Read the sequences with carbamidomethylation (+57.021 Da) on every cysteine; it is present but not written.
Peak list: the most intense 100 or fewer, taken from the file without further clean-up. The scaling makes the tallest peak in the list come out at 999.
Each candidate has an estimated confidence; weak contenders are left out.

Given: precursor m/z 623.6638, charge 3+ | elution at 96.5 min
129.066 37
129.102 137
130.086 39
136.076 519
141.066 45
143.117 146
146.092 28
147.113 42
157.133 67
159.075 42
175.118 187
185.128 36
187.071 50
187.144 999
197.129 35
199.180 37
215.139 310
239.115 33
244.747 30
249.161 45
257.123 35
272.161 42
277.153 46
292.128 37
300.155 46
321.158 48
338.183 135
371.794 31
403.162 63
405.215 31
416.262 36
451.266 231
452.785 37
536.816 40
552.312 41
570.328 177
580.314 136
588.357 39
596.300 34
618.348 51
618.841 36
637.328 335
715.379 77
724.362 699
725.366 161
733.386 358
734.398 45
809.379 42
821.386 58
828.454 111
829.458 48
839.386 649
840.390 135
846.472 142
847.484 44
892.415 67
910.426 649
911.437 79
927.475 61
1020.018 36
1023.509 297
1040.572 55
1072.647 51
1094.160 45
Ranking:
  TLVQQYLLADSGELYR, high
Modifications: none
Molecular formula: C84H133N21O27
Monoisotopic mass: 1867.9680 Da
Mass error: +0.9 ppm
Intensity explained: 84%
From protein: Putative RNase YutE (yutE, O32126)
Location: 98-113
Assignments:
136.076 → imm Y
157.133 → internal LA-CO
159.075 → internal AD-CO
175.118 → y1
185.128 → internal LA
187.071 → internal AD
187.144 → a2
197.129 → b2-H2O
215.139 → b2
249.161 → internal YL-CO
257.123 → internal QQ
277.153 → internal YL
292.128 → internal QY
300.155 → internal LAD
321.158 → y2-NH3
338.183 → y2
405.215 → internal QYL
451.266 → y3
552.312 → b5-H2O
570.328 → b5
580.314 → y4
637.328 → y5
715.379 → b6-H2O
724.362 → y6
725.366 → y6 M+1
733.386 → b6
821.386 → y7-H2O
828.454 → b7-H2O
829.458 → b7-H2O M+1
839.386 → y7
840.390 → y7 M+1
846.472 → b7
892.415 → y8-H2O
910.426 → y8
911.437 → y8 M+1
1023.509 → y9

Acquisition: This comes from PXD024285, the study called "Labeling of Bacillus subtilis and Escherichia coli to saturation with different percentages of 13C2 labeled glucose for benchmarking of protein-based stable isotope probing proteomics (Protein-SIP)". Organisms in this study: Escherichia coli and Bacillus subtilis subsp. subtilis 6051-HGW. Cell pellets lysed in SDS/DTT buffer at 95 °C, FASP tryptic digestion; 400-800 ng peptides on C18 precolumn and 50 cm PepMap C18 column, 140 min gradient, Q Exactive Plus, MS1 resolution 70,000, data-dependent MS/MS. The protein sample was treated with trypsin for digestion. Fragmentation was carried out by HCD, with Q Exactive Plus as the instrument.